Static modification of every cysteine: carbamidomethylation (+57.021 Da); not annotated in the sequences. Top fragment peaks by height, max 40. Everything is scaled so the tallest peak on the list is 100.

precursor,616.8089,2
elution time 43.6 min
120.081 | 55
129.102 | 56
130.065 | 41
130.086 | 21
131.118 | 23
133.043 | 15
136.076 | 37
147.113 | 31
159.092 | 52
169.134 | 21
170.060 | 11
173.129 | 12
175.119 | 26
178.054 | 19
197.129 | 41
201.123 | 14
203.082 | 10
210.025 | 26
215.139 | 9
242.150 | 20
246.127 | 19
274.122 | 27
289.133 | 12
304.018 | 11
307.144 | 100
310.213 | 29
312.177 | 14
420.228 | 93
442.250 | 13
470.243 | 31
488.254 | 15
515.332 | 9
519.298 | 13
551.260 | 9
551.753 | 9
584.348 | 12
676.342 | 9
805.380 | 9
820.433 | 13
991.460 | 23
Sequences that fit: {"LQWESHTFGK": 0.80}
Observed mass: 1231.603 Da
Ion assignments: {"147.113": "y1", "676.342": "y6", "805.380": "y7", "991.460": "y8", "242.150": "b2", "129.102": "y1-H2O", "130.086": "y1-NH3", "551.260": "y9-H2O++", "551.753": "y9-NH3++", "120.081": "immonium F", "159.092": "immonium W"}

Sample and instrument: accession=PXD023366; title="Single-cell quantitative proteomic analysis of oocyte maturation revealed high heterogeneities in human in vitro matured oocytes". The sample was taken from Homo sapiens. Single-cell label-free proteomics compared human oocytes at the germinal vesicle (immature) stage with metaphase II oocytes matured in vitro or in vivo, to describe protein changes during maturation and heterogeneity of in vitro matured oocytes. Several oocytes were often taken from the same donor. Sample details: material: oocyte (single cell); time: germinal vesicle stage; treatment: none (immature). Protease for the digest: trypsin. Data were collected with HCD fragmentation on Q Exactive HF.